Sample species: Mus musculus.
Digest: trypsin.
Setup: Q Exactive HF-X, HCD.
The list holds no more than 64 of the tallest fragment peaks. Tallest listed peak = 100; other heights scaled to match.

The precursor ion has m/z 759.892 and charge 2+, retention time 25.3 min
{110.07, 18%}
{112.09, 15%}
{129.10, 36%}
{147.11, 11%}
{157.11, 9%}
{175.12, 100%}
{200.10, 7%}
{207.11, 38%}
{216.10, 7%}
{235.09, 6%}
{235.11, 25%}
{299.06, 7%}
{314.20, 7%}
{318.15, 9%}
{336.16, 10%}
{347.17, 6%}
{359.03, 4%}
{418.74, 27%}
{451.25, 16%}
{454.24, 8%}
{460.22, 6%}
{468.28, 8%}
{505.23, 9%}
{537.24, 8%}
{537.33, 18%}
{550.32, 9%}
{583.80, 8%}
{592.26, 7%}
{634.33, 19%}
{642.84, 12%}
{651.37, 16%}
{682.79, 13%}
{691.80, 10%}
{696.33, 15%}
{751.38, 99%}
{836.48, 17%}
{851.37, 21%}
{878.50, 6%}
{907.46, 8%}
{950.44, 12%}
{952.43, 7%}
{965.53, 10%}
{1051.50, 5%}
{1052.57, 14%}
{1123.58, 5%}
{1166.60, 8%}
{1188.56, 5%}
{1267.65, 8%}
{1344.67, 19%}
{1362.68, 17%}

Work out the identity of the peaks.
175.12 -> y_1 +R, 468.28 -> y_3 +HR, 642.84 -> y_11(2+), 235.11 -> b_2 +SF, 336.16 -> b_3 +T, 537.24 -> b_5 +NS, 952.43 -> b_9, 1051.50 -> b_10 +V, 1188.56 -> b_11 +H, 1344.67 -> b_12 +R, 157.11 -> y_1-H2O, 314.20 -> y_2-NH3, 451.25 -> y_3-NH3, 550.32 -> y_4-NH3, 651.37 -> y_5-NH3, 878.50 -> y_7-NH3, 965.53 -> y_8-NH3, 1052.57 -> y_9-NH3, 1166.60 -> y_10-NH3, 583.80 -> y_10-NH3(2+), 1267.65 -> y_11-NH3, 634.33 -> y_11-NH3(2+), 318.15 -> b_3-H2O, 207.11 -> a_2, 751.38 -> precursor-NH3(2+), 216.10 -> internal TN, 110.07 -> imm. H, 112.09 -> imm. R-NH3

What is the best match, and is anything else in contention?
1. SFTNSSNLTVHRR | 0.99

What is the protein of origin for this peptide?
Zinc finger protein 296 (Znf296, E9Q6W4), residues 368 to 380.

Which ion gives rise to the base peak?
At m/z 175.12: y_1, corresponding to the last residue (R), charge 1+.